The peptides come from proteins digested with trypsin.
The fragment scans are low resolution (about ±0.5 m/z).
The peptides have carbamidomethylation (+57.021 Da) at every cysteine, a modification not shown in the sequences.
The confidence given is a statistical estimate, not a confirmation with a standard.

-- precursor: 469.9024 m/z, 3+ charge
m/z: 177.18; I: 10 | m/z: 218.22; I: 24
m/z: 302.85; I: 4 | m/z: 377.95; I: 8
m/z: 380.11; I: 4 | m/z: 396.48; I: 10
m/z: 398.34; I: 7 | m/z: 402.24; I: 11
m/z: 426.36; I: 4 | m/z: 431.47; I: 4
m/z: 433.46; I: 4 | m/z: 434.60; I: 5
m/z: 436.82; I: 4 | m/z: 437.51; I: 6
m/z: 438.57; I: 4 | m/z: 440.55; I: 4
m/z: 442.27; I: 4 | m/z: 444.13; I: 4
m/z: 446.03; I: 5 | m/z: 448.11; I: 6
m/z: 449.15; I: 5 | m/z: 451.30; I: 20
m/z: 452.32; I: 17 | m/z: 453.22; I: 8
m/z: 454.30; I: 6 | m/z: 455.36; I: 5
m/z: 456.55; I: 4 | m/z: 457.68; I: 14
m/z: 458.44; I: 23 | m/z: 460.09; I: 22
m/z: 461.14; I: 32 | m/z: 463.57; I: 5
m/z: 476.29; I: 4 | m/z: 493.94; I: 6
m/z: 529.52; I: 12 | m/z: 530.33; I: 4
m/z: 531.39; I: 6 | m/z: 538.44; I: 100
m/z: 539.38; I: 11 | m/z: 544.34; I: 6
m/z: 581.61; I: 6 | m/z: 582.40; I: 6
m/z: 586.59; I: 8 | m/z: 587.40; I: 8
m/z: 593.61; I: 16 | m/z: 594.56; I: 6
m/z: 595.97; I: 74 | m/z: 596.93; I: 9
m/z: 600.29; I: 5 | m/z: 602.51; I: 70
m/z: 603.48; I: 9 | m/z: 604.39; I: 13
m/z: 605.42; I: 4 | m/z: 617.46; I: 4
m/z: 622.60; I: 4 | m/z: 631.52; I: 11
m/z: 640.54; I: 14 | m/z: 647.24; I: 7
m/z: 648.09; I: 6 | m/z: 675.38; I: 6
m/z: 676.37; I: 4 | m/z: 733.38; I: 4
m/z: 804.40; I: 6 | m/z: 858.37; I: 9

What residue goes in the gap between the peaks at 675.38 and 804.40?
Gap: 129.02 | Match: glutamate (E) | Residue mass: 129.04

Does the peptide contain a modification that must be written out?
No, nothing to report.

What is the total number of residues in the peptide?
Residue count: 12.

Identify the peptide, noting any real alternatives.
GFKPNMEKEEAK (confidence 99%)

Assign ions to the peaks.
y9++ at 538.44, b10++ at 595.97, y10++ at 602.51, y2 at 218.22, b8-H2O++ at 457.68, y5 at 604.39, a4 or y10+++ at 402.24, b11++ at 631.52, a2 at 177.18, b9++ at 531.39, b5 at 544.34, b6 at 675.38, b7 at 804.40, y5 isotope at 605.42, y4 at 476.29, y6 at 733.38

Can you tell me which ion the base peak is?
That's y9++ at m/z 538.44, in other words the last 9 residues (PNMEKEEAK), charge 2+.

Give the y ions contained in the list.
y2, y4, y5, y6, y9 and y10.

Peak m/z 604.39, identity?
The signal at m/z 604.39 is annotated y5: the last 5 residues (KEEAK), charge 1+.